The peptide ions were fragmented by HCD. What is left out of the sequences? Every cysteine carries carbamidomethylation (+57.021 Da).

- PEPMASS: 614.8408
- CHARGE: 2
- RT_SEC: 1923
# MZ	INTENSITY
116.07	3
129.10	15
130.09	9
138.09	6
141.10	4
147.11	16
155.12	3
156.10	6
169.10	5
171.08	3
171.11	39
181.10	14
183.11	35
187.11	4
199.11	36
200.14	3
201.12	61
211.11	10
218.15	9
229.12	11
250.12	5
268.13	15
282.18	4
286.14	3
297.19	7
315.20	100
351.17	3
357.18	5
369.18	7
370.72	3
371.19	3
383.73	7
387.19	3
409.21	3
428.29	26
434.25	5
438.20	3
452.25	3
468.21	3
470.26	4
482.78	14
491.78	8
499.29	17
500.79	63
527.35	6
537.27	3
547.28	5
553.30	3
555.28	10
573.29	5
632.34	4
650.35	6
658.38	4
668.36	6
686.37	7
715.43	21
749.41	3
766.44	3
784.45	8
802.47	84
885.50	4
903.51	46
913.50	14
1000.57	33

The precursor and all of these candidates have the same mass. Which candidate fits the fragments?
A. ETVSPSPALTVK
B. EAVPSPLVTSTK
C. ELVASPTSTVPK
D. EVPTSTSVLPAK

Selected: D, EVPTSTSVLPAK. A count of matched b and y ions gives 2 for A, 1 for B, 1 for C and 11 for D.

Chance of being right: 99%
Annotation: 129.10 y1-H2O, 130.09 y1-NH3, 141.10 internal PA-CO, 147.11 y1, 169.10 internal PA, 171.11 internal PT-CO, 181.10 internal PT-H2O, 187.11 internal SV, 199.11 internal PT, 200.14 y2-H2O, 201.12 a2, 211.11 b2-H2O, 218.15 y2, 229.12 b2, 268.13 internal PTS-H2O, 282.18 internal LPA, 286.14 internal PTS, 297.19 y3-H2O, 315.20 y3, 387.19 internal PTST, 409.21 b4-H2O, 428.29 y4, 491.78 y10-H2O²⁺, 500.79 y10²⁺, 527.35 y5, 573.29 internal PTSTSV, 715.43 y7, 784.45 y8-H2O, 802.47 y8, 885.50 y9-H2O, 903.51 y9, 1000.57 y10